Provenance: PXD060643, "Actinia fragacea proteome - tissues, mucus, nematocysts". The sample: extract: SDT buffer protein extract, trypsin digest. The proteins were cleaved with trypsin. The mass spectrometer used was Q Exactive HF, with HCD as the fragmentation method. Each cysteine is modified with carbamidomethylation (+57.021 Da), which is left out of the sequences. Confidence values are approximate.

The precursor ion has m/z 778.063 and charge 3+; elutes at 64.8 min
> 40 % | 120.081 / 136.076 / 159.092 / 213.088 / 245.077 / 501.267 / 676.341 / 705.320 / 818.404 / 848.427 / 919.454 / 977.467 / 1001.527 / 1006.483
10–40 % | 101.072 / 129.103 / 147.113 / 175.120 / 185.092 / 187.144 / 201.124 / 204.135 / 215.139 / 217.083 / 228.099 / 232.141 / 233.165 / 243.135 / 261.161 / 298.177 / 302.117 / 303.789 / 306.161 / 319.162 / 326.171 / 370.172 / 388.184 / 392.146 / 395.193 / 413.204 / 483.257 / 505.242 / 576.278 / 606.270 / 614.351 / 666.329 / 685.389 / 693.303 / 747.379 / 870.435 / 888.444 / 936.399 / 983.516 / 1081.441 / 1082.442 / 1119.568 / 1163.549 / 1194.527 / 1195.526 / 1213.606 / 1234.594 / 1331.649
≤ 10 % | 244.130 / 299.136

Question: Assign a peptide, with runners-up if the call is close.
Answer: GSTAALKGDSLPDLSTIEAWDGK
Conf.: 0.99

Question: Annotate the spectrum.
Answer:
129.103 y1-H2O
147.113 y1
159.092 imm(W)
185.092 internal PD-CO
187.144 internal TI-CO
201.124 internal SL
204.135 y2
213.088 internal PD
215.139 internal TI
228.099 b3-H2O
243.135 internal IE
244.130 internal TAA
298.177 internal SLP
299.136 b4-H2O
319.162 y3
326.171 internal LPD
370.172 b5-H2O
388.184 b5
413.204 internal DSLP
483.257 b6-H2O
501.267 b6
505.242 y4
576.278 y5
666.329 y12 2+
705.320 y6
818.404 y7
870.435 b10-H2O
888.444 b10
919.454 y8
983.516 b11-H2O
1001.527 b11
1006.483 y9
1119.568 y10
1213.606 b13
1234.594 y11
1331.649 y12